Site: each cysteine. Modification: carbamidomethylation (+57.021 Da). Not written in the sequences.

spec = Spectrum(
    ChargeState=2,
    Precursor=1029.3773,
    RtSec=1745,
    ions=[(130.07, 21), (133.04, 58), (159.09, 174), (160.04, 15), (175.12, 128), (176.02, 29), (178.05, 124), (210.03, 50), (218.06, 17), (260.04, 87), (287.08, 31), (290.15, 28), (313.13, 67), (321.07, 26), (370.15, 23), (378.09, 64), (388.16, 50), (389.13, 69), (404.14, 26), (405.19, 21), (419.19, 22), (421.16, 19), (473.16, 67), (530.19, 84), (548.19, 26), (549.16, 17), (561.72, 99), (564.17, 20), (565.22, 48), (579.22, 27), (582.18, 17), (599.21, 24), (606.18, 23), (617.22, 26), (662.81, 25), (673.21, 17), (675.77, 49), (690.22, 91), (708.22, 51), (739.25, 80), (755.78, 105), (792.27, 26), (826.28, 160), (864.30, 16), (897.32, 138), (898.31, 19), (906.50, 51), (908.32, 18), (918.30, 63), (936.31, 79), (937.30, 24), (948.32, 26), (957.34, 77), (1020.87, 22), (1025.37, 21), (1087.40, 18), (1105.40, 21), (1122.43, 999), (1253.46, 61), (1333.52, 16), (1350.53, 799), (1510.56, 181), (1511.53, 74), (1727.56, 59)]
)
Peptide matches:
1) GSWGCCPMPQASCCEDR: 99%
Elemental formula: C79H120N26O29S5
Precursor error: +4.0 ppm
Share of listed intensity explained: 81%
Cleavages seen: 15 of 16
Source protein: Progranulin (GRN, P28799)
Location: 145-161
Stretches of unproven order: G1-S2
Identified fragments: y1 = 175.12, y2 = 290.15, y3 = 419.19, y4 = 579.22, y5 = 739.25, y6 = 826.28, y7 = 897.32, y8 = 1025.37, y9 = 1122.43, y9++ = 561.72, y10 = 1253.46, y11 = 1350.53, y11++ = 675.77, y12 = 1510.56, y12++ = 755.78, y14++ = 864.30, y15++ = 957.34, b4 = 388.16, b5 = 548.19, b6 = 708.22, b8 = 936.31, y9-NH3 = 1105.40, y11-NH3 = 1333.52, b3-H2O = 313.13, b4-H2O = 370.15, b5-H2O = 530.19, b6-H2O = 690.22, b8-H2O = 918.30, a8 = 908.32, precursor-NH3++ = 1020.87, int GC = 218.06, int CC = 321.07, int GCC = 378.09, int CPM = 389.13, int WGC = 404.14, int CCPM = 549.16, int WGCC = 564.17, imm C(cam) = 133.04, imm W = 159.09

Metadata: Organism: Homo sapiens. Sample conditions: strain: HUVEC; material: endothelial cell lysate immunoprecipitate; treatment: VEGF; time: 30 min; extract: control IP (mouse IgG); method: nanoLC-MS/MS Q Exactive, label-free DDA. Acquired with HCD fragmentation.